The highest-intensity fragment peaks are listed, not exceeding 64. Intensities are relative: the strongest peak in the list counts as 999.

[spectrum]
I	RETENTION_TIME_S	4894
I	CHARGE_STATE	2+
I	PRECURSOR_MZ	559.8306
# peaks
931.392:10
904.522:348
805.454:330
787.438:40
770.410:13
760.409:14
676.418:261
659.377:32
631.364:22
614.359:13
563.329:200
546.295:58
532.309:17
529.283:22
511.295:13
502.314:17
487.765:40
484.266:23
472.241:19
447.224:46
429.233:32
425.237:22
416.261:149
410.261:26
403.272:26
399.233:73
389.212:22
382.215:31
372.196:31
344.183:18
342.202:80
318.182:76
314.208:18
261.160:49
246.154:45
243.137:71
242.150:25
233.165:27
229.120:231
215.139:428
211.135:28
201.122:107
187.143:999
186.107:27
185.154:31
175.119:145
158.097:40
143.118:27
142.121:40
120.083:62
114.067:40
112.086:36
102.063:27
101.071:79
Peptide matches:
* TLVELFGLAR (0.99)
Modifications: none | Chemical formula: C52H87N13O14 | Bond coverage: 7 of 9 | Source protein: DNA-directed RNA polymerase subunit alpha (rpoA, Q8NSV2) | Taxon: Corynebacterium glutamicum | Measured neutral mass: 1117.647 Da | Residues the ladder does not order: T1-L2, G7-L8
Explained peaks: immonium R-NH3 112.086, immonium F 120.083, y1 175.119, a2 187.143, int. VE-CO 201.122, b2 215.139, int. VE 229.120, int. LF-CO 233.165, int. GLA 242.150, y2 246.154, int. LF 261.160, b3 314.208, int. LFG 318.182, int. LVE 342.202, y4-NH3 399.233, y4 416.261, b4-H2O 425.237, int. ELFG 447.224, y5-NH3 546.295, y5 563.329, y6-NH3 659.377, y6 676.418, y7-H2O 787.438, y7 805.454, y8 904.522

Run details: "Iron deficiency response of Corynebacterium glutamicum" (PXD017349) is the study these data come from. The sample derives from Corynebacterium glutamicum ATCC 13032. Sample details: strain: ATCC 13032; genotype: wild type; material: cells; medium: glucose minimal medium; time: late exponential phase; treatment: regular iron; dose: 36 µM iron. enzyme=trypsin. The measurements were made on TripleTOF 6600.